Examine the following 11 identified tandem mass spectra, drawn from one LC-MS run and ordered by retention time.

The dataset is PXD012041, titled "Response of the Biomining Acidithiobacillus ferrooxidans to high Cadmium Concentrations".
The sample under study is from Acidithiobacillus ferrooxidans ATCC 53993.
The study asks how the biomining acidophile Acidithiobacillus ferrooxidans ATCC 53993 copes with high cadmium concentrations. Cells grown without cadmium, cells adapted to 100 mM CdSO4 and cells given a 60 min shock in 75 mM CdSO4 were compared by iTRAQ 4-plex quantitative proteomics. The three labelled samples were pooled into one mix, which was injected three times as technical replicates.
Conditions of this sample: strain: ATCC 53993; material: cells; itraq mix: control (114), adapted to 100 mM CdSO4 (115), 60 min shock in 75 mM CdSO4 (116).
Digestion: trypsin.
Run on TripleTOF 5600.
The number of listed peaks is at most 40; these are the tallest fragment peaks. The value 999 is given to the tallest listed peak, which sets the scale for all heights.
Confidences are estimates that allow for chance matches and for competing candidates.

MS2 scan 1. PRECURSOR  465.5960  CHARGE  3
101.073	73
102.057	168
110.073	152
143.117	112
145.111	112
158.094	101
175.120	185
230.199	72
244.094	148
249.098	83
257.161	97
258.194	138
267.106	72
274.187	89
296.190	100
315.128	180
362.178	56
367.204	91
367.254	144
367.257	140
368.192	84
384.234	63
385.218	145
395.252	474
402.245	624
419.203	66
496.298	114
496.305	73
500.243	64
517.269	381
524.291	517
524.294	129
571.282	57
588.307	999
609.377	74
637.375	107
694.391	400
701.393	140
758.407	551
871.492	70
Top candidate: (+144.10)-LHELGIADQVR
Confidence: 99%
Modifications: an iTRAQ 4-plex tag on the N-terminus
Molecular formula: C58[13C]3H103N18[15N]O18
Calculated mass: 1393.7799 Da
Precursor mass error: -9.9 ppm
Matched intensity: 78%
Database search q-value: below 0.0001
Residues whose order the peaks leave open: none
Fragment ions:
mz,ion
175.120,y1
274.187,y2
402.245,y3
517.269,y4
588.307,y5
701.393,y6
758.407,y7
871.492,y8
258.194,b1
395.252,b2
524.294,b3
637.375,b4
694.391,b5
158.094,y1-NH3
257.161,y2-NH3
384.234,y3-H2O
385.218,y3-NH3
500.243,y4-NH3
571.282,y5-NH3
230.199,a1
367.257,a2
496.298,a3
244.094,internal DQ
249.098,internal HE-H2O
267.106,internal HE
315.128,internal ADQ
110.073,imm H

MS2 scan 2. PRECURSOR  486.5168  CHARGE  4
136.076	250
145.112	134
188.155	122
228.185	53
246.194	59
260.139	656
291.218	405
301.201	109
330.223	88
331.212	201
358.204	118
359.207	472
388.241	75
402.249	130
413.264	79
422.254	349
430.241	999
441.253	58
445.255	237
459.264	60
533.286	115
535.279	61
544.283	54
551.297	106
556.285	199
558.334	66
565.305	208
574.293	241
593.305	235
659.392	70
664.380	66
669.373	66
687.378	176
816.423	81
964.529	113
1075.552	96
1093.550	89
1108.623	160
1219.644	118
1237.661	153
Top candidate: (+144.10)-DVAYLEGK(+144.10)DLEMK(+144.10)
Confidence: 99%
Modifications: an iTRAQ 4-plex tag on the N-terminus, an iTRAQ 4-plex tag on K8 and an iTRAQ 4-plex tag on K13
Molecular formula: C78[13C]9H143N18[15N]3O26S
Calculated mass: 1942.0447 Da
Precursor mass error: -3.4 ppm
Matched intensity: 71%
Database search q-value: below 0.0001
Residues whose order the peaks leave open: G7-D9
Fragment ions:
mz,ion
291.218,y1
422.254,y2
551.297,y3
664.380,y4
1108.623,y7
1237.661,y8
260.139,b1
359.207,b2
430.241,b3
593.305,b4
533.286,y3-H2O
1219.644,y8-H2O
331.212,a2
402.249,a3
330.223,internal GK(+144.10)
445.255,internal GK(+144.10)D
558.334,internal GK(+144.10)DL
574.293,internal EGK(+144.10)D
136.076,imm Y

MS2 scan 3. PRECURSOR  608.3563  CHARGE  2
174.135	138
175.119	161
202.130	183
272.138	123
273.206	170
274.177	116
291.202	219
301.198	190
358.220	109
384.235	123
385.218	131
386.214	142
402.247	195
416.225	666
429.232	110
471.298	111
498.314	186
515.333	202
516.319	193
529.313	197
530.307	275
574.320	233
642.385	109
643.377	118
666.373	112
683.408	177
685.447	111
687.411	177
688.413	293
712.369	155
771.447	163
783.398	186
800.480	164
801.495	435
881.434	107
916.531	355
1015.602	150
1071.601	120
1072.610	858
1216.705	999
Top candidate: (+144.10)-GVDIIQIGTR
Confidence: 99%
Modifications: an iTRAQ 4-plex tag on the N-terminus
Molecular formula: C50[13C]3H94N15[15N]O16
Calculated mass: 1214.7105 Da
Precursor mass error: -10.2 ppm
Matched intensity: 25%
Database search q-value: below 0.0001
Residues whose order the peaks leave open: Q6-T9
Fragment ions:
mz,ion
175.119,y1
574.320,y5
687.411,y6
202.130,b1
301.198,b2
416.225,b3
529.313,b4
642.385,b5
174.135,a1
273.206,a2

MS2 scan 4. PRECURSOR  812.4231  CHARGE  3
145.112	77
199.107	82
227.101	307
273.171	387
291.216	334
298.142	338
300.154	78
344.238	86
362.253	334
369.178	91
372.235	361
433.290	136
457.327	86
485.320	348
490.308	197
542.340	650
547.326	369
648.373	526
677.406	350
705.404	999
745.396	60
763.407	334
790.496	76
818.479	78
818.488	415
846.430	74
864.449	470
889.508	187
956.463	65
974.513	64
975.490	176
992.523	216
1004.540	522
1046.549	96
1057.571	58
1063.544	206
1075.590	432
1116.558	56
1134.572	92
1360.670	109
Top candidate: (+144.10)-QVIGYIADAPEAAQTDTGGAAK(+144.10)
Confidence: 99%
Modifications: an iTRAQ 4-plex tag on the N-terminus and an iTRAQ 4-plex tag on K22
Molecular formula: C100[13C]6H171N27[15N]2O36
Calculated mass: 2434.2584 Da
Precursor mass error: -4.5 ppm
Matched intensity: 92%
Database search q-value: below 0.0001
Residues whose order the peaks leave open: A7-D8, P10-E11
Fragment ions:
mz,ion
291.216,y1
362.253,y2
433.290,y3
490.308,y4
547.326,y5
648.373,y6
763.407,y7
864.449,y8
992.523,y9
1063.544,y10
1134.572,y11
1360.670,y13
273.171,b1
372.235,b2
485.320,b3
542.340,b4
705.404,b5
818.488,b6
1004.540,b8
1075.590,b9
745.396,y7-H2O
846.430,y8-H2O
974.513,y9-H2O
975.490,y9-NH3
1116.558,y11-H2O
1057.571,b9-H2O
344.238,a2
457.327,a3
677.406,a5
790.496,a6
199.107,internal PE-CO
227.101,internal PE
300.154,internal IAD
369.178,internal APEA

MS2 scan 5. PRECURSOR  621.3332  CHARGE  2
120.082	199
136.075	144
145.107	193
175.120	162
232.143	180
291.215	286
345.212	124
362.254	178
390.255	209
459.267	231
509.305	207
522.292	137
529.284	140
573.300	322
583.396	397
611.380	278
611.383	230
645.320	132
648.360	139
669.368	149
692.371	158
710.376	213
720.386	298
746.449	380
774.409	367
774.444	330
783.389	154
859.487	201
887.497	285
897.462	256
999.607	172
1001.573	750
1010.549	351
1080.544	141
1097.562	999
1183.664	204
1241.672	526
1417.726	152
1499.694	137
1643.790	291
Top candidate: (+144.10)-SLNNFFTVR
Confidence: 99%
Modifications: an iTRAQ 4-plex tag on the N-terminus
Molecular formula: C54[13C]3H88N15[15N]O15
Calculated mass: 1240.6686 Da
Precursor mass error: -13.5 ppm
Matched intensity: 18%
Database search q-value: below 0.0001
Residues whose order the peaks leave open: F6-V8
Fragment ions:
mz,ion
175.120,y1
669.368,y5
897.462,y7
1010.549,y8
232.143,b1
459.267,b3
720.386,b5
120.082,imm F

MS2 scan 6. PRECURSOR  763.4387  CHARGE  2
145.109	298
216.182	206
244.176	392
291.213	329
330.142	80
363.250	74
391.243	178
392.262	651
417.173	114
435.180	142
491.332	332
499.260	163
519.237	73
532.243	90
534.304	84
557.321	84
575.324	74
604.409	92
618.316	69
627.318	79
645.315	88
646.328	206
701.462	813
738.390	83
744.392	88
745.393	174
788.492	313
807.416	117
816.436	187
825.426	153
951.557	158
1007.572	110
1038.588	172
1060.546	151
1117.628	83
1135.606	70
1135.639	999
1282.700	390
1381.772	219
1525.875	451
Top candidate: (+144.10)-VFPSYSPLVTK(+144.10)
Confidence: 99%
Modifications: an iTRAQ 4-plex tag on the N-terminus and an iTRAQ 4-plex tag on K11
Molecular formula: C68[13C]6H116N14[15N]2O18
Calculated mass: 1524.8796 Da
Precursor mass error: -10.9 ppm
Matched intensity: 76%
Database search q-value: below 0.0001
Residues whose order the peaks leave open: none
Fragment ions:
mz,ion
291.213,y1
392.262,y2
491.332,y3
604.409,y4
701.462,y5
788.492,y6
951.557,y7
1038.588,y8
1135.639,y9
1282.700,y10
244.176,b1
391.243,b2
575.324,b4
738.390,b5
825.426,b6
1117.628,y9-H2O
557.321,b4-H2O
807.416,b6-H2O
216.182,a1
363.250,a2
1525.875,precursor
645.315,internal PSYSPL
145.109,tag ion

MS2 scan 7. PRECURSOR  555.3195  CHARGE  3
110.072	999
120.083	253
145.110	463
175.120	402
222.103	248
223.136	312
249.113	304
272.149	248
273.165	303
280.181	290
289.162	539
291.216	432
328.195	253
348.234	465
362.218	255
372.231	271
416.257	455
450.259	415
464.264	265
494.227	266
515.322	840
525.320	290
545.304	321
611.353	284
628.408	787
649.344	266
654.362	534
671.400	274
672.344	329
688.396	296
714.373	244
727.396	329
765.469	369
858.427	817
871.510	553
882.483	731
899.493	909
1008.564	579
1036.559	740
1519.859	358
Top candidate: (+144.10)-GALREVEHLVALGR
Confidence: 99%
Modifications: an iTRAQ 4-plex tag on the N-terminus
Molecular formula: C70[13C]3H126N23[15N]O20
Calculated mass: 1662.9651 Da
Precursor mass error: -17.1 ppm
Matched intensity: 55%
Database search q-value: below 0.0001
Residues whose order the peaks leave open: G1-A2, L3-E5, V6-E7, A11-G13
Fragment ions:
mz,ion
175.120,y1
416.257,y4
515.322,y5
628.408,y6
765.469,y7
273.165,b2
671.400,b5
899.493,b7
450.259,b7++
1036.559,b8
328.195,y3-NH3
525.320,b4-NH3
654.362,b5-NH3
882.483,b7-NH3
871.510,a7
1008.564,a8
110.072,imm H

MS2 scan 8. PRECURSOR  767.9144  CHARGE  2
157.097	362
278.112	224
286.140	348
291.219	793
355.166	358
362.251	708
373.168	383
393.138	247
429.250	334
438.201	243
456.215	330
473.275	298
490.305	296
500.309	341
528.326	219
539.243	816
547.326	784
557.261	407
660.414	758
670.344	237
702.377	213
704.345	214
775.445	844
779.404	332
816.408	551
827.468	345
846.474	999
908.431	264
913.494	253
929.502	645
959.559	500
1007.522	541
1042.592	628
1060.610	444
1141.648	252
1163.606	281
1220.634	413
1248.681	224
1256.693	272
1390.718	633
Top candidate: (+144.10)-GLGGVVEAYAEVAR
Confidence: 99%
Modifications: an iTRAQ 4-plex tag on the N-terminus
Molecular formula: C65[13C]3H111N18[15N]O21
Calculated mass: 1533.8273 Da
Precursor mass error: -8.5 ppm
Matched intensity: 16%
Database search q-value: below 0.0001
Residues whose order the peaks leave open: G1-L2, Y9-R14
Fragment ions:
mz,ion
779.404,y7
908.431,y8
1007.522,y9
1163.606,y11
1220.634,y12
429.250,b4
528.326,b5
827.468,b8

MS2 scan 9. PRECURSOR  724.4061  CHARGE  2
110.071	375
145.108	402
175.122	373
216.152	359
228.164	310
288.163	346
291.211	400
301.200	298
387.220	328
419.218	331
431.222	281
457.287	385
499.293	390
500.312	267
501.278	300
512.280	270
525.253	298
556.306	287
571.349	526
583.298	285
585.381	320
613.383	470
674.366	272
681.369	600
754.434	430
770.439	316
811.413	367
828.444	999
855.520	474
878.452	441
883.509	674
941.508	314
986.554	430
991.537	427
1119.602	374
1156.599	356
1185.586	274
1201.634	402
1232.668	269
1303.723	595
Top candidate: (+144.10)-AIQLGFTGPMLR
Confidence: 99%
Modifications: an iTRAQ 4-plex tag on the N-terminus
Molecular formula: C63[13C]3H110N17[15N]O16S
Calculated mass: 1446.8139 Da
Precursor mass error: -11.2 ppm
Matched intensity: 21%
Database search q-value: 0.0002
Residues whose order the peaks leave open: G5-F6, T7-L11
Fragment ions:
mz,ion
175.122,y1
674.366,y6
878.452,y8
991.537,y9
1119.602,y10
1232.668,y11
457.287,b3
431.222,y8-NH3++
145.108,tag ion

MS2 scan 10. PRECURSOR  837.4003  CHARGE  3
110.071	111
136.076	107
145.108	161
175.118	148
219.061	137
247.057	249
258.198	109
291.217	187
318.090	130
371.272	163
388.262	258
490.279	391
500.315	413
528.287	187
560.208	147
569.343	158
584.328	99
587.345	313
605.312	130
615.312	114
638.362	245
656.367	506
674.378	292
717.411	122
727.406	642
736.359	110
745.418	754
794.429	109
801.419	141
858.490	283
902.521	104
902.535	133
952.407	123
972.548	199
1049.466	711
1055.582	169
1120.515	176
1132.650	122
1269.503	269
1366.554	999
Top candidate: (+144.10)-LLESSALNTAPC(+45.99)APDTMDMLAR
Confidence: 99%
Modifications: an iTRAQ 4-plex tag on the N-terminus and methylthio (MMTS) blocking on C12
Molecular formula: C101[13C]3H176N27[15N]O35S4
Calculated mass: 2509.1807 Da
Precursor mass error: -0.6 ppm
Matched intensity: 78%
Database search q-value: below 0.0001
Residues whose order the peaks leave open: T9-A10, D15-T16, M19-A21
Fragment ions:
mz,ion
175.118,y1
490.279,y4
605.312,y5
736.359,y6
952.407,y8
1049.466,y9
1120.515,y10
1269.503,y11
1366.554,y12
258.198,b1
371.272,b2
500.315,b3
587.345,b4
674.378,b5
745.418,b6
858.490,b7
972.548,b8
569.343,b4-H2O
656.367,b5-H2O
727.406,b6-H2O
1055.582,b9-H2O
219.061,internal PC(+45.99)-CO
247.057,internal PC(+45.99)
318.090,internal APC(+45.99)
145.108,tag ion

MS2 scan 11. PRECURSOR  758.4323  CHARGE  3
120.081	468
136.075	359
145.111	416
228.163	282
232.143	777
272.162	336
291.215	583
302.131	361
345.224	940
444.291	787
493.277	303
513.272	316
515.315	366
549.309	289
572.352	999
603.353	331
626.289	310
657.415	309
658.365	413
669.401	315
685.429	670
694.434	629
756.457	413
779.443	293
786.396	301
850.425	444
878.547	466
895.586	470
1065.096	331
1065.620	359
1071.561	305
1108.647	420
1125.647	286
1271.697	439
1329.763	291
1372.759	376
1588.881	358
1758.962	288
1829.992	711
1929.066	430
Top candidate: (+144.10)-SIVAGLAQTYTEAIGILRPR
Confidence: 90%
Modifications: an iTRAQ 4-plex tag on the N-terminus
Molecular formula: C99[13C]3H173N28[15N]O29
Calculated mass: 2272.3025 Da
Precursor mass error: -12.1 ppm
Matched intensity: 54%
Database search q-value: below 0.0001
Residues whose order the peaks leave open: A7-E12, A13-R20
Fragment ions:
mz,ion
895.586,y8
1588.881,y14
1758.962,y16
1829.992,y17
1929.066,y18
232.143,b1
345.224,b2
444.291,b3
572.352,b5
685.429,b6
694.434,y6-NH3
878.547,y8-NH3
1108.647,y10-NH3
1271.697,y11-NH3
1372.759,y12-NH3
302.131,internal TEA
136.075,imm Y